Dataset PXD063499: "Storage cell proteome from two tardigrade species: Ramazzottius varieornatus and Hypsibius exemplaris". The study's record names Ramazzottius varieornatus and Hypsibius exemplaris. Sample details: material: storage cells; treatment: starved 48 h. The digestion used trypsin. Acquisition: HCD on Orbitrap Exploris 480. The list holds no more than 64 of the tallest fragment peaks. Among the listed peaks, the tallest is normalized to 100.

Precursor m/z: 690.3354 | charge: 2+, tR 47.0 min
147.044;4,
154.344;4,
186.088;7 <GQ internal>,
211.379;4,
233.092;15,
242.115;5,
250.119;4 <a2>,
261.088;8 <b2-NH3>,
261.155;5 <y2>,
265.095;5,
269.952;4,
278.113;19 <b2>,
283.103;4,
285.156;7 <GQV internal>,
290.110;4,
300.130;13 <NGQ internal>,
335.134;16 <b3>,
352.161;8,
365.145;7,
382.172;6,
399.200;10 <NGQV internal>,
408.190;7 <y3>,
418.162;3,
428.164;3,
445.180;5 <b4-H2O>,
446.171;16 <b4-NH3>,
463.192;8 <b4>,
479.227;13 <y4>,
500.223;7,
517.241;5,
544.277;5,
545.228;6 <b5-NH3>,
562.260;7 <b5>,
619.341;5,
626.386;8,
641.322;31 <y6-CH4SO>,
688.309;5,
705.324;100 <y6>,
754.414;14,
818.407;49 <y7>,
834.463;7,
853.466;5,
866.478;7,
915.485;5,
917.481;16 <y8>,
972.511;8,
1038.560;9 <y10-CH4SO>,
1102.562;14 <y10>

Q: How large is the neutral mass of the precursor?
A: Subtract 1.00728 from the m/z and multiply the result by 2: 1378.656 Da.

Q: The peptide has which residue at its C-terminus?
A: The residue is lysine (K).

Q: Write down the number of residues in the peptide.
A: The peptide is 12 residues long.

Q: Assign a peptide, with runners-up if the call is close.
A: YNGQVLPEAM(+15.99)NK
Match confidence: very high, 99%
Other candidates: -